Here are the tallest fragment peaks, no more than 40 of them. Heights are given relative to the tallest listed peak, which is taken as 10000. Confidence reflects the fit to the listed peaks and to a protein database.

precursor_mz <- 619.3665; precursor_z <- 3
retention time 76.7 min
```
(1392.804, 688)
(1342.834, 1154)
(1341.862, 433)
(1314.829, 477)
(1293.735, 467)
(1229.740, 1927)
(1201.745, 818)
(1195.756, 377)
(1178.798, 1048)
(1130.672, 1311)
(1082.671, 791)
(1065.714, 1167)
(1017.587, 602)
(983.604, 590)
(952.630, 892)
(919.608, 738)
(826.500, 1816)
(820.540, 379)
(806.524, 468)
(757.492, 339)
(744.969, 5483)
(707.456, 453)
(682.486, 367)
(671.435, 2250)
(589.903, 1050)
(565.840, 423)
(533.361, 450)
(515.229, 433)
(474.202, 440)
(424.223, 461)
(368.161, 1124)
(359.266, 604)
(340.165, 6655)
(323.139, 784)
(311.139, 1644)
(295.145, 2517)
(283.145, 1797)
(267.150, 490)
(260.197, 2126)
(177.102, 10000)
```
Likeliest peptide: [Carbamidomethyl]-FYFYLINRPILVLK, 0.85; else something else, 0.15
Chemical formula: C94H142N20O19; Monoisotopic mass: 1855.0760 Da; Error: +0.9 ppm; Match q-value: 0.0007; Protein match: Protein singed (sn, Q24524); Position in protein: 392-405; Species: Drosophila melanogaster
Peak identities:
mz,ion
177.102,a1+
260.197,y2+
283.145,int(YF-CO)
311.139,int(YF)
340.165,a2+
359.266,y3+
368.161,b2+
424.223,int(FYL)
474.202,int(YFY)
515.229,b3+
533.361,y9++
589.903,y10++
671.435,y11++
682.486,y6+
744.969,y12++
826.500,y13++
952.630,y8+
1065.714,y9+
1178.798,y10+
1341.862,y11+

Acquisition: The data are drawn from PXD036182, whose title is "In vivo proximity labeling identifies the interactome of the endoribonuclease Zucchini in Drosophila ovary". This sample is of Drosophila melanogaster origin. The sample: material: ovary; genotype: transgenic Zucchini-TurboID; treatment: bait: Zucchini-TurboID; extract: streptavidin-enriched biotinylated peptides. Peptides were generated by digestion with trypsin. Measured on Orbitrap Eclipse (HCD).